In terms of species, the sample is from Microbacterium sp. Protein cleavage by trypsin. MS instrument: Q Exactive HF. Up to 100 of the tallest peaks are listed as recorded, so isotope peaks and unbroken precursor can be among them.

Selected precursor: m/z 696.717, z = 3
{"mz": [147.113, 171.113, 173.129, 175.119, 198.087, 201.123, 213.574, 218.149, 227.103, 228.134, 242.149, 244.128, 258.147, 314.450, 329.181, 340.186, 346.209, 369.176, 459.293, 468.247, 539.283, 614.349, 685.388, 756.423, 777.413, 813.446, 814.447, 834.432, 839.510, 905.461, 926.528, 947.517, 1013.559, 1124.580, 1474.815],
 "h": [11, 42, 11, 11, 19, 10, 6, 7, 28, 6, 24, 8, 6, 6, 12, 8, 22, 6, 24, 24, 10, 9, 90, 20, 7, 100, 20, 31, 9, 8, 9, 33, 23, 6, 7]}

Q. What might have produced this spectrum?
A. GITDKVGYIQSLGAPEIQAK [high, 99%]

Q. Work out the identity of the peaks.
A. 147.113 y1 | 171.113 b2 | 201.123 y2-NH3 | 218.149 y2 | 227.103 PE internal | 242.149 IQ internal | 244.128 DK internal | 258.147 b5(2+) | 329.181 y3-NH3 | 340.186 PEI internal | 346.209 y3 | 369.176 b4-H2O | 459.293 y4 | 468.247 PEIQ internal | 539.283 PEIQA internal | 614.349 b6 | 685.388 y6 | 756.423 y7 | 813.446 y8 | 814.447 y8 13C | 834.432 b8 | 926.528 y9 | 947.517 b9 | 1013.559 y10 | 1124.580 y11-NH3 | 1474.815 y14

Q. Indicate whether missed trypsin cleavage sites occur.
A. 1 (after K5).

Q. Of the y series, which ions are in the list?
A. y1, y2, y3, y4, y6, y7, y8, y9, y10 and y14.

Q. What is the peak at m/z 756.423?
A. The peak at m/z 756.423 is assigned to y7, which represents the last 7 residues (APEIQAK), charge 1+.